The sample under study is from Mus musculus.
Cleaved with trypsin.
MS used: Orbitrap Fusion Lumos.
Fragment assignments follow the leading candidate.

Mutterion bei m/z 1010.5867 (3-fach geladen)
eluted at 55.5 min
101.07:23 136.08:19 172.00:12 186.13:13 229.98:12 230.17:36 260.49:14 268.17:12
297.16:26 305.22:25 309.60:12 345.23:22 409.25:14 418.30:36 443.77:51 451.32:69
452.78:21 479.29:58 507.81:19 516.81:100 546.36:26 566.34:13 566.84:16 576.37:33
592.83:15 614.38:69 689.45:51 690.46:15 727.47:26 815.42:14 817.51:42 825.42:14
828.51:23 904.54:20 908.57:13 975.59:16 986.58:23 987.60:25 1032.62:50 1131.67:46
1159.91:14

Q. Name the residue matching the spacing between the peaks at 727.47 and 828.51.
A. Gap: 101.04 | Match: threonine (T) | Residue mass: 101.05

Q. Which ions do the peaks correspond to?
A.
451.32: y(1)
614.38: y(2)
727.47: y(3)
828.51: y(4)
986.58: y(6)
418.30: b(1)
576.37: b(3)
689.45: b(4)
817.51: b(5)
904.54: b(6)
975.59: b(7)
1131.67: b(9)
297.16: internal PAQ
101.07: imm Q
136.08: imm Y
305.22: cleaved tag

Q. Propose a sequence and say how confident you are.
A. [TMTpro]-ISALQSAGVVVSMSPAQLGTTIYK[TMTpro], high, 99%

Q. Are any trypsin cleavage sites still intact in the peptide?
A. No.

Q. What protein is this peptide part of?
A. Succinate--CoA ligase [ADP/GDP-forming] subunit alpha, mitochondrial (Suclg1, Q9WUM5), residues 315 to 338.

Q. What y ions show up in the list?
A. y1, y2, y3, y4 and y6.

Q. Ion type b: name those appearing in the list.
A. b1, b3, b4, b5, b6, b7 and b9.